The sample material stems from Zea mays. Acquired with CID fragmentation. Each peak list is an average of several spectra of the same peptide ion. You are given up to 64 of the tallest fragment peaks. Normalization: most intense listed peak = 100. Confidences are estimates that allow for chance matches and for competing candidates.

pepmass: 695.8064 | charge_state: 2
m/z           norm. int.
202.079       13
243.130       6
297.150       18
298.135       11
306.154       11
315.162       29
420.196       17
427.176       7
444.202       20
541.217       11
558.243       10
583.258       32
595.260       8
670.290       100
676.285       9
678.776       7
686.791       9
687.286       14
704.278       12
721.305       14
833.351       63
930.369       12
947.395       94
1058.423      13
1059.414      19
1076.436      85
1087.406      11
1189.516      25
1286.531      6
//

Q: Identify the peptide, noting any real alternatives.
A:
1. NSLENYSYNMR (99%)

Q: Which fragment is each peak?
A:
ion	m/z
y2	306.15
y3	420.20
y4	583.26
y5	670.29
y6	833.35
y7	947.40
y8	1076.44
y9	1189.52
y9^2	595.26
b2	202.08
b3	315.16
b4	444.20
b5	558.24
b6	721.31
y7-17	930.37
y8-18	1058.42
y8-17	1059.41
b3-18	297.15
b3-17	298.14
b4-17	427.18
b5-17	541.22
b6-17	704.28
p-18^2	686.79
p-17^2	687.29
internal-LE	243.13

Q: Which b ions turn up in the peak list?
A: b2, b3, b4, b5 and b6.

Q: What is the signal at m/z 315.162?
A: The signal at m/z 315.162 corresponds to b3, namely the first 3 residues (NSL), charge 1+.